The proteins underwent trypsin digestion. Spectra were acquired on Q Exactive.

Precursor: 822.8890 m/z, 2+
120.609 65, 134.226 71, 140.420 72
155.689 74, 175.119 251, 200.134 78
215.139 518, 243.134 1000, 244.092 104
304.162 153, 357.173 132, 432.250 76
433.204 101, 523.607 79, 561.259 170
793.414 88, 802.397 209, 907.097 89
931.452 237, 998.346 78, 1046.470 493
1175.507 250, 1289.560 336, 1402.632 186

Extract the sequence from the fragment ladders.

The precursor ion at m/z 822.8890 carries charge 2+, so its neutral mass is 1643.763 Da.

y ladder, starting at 19.018 for water plus a proton, read from the C-terminus:
y1 175.119: +156.101 = R
y2 304.162: +129.043 = E
y3 433.204: +129.042 = E
y4 561.259: +128.055 = Q
y6 802.397: +241.138 = maybe L/I + Q; order not shown
y7 931.452: +129.055 = E
y8 1046.470: +115.018 = D
y9 1175.507: +129.037 = E
y10 1289.560: +114.053 = N
y11 1402.632: +113.072 = L/I
What is left from the last y ion to MH+: 242.14 = maybe E + L/I, or K + N; order not shown

Sequence with mass gaps: <gap 242.14>LNEDE<gap 241.138>QEER. Read L as L or I.

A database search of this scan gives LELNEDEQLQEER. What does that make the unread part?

LE weighs 242.127, for the gap of 242.14.
QL weighs 241.143, for the gap of 241.138.
The peptide's calculated mass is 1643.764 Da.

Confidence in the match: 0.99
Fragment ions: y1 175.119, a2 215.139, b2 243.134, int. NE 244.092, y2 304.162, y3 433.204, y4 561.259, y6 802.397, y7 931.452, y8 1046.470, y9 1175.507, y10 1289.560, y11 1402.632